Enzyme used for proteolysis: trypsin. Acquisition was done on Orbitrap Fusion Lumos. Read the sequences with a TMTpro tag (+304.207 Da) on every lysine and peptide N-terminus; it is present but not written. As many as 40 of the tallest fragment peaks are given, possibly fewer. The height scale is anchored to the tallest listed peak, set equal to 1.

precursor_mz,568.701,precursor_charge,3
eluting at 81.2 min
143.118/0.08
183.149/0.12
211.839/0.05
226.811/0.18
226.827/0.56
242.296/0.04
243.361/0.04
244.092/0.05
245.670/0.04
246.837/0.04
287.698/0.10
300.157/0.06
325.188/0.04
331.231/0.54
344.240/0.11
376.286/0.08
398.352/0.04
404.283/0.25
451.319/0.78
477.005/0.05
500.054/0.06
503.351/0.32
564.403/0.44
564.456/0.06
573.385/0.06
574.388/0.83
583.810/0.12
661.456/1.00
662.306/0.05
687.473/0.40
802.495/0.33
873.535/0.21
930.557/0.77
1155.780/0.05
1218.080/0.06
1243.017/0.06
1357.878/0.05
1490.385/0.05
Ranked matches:
- VVALN(deam)AGIPLK [near certain, 99%]
Elemental formula: C67[13C]14H140N14[15N]4O20; Monoisotopic mass: 1703.0842 Da; Explained intensity: 74%; From protein: Acetyl-CoA acyltransferase (Bd1835, Q6MM13); Protein positions: 71-81; Observed mass: 1703.081 Da; Order not fixed by the main ion series: none
Fragment assignments:
- internal N(deam)AG, 244.092
- internal ALN(deam), 300.157
- y3 2+, 331.231
- a1, 376.286
- b1, 404.283
- y1, 451.319
- b2, 503.351
- y2, 564.403
- b3, 574.388
- y3, 661.456
- b4, 687.473
- b5, 802.495
- b6, 873.535
- b7, 930.557